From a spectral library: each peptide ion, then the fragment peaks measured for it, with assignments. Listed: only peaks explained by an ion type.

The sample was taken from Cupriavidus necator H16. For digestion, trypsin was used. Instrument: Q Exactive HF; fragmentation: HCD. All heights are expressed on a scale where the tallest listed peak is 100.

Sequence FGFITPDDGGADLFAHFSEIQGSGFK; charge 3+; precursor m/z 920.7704
1567.789 <9> [y_14+]
1454.707 <13> [y_13+]
1307.638 <20> [y_12+]
1236.596 <21> [y_11+]
1148.530 <39> [y_22++]
1098.006 <100> [y_21++]
1049.479 <9> [y_20++]
991.966 <13> [y_19++]
952.475 <35> [y_9+]
934.453 <22> [y_18++]
623.314 <9> [y_6+]
566.297 <8> [b_5+]
548.287 <9> [b_5-H2O+]
495.257 <13> [y_5+]
352.165 <55> [b_3+]
215.139 <14> [int(IT)]
205.097 <17> [b_2+]
Est. probability: 99%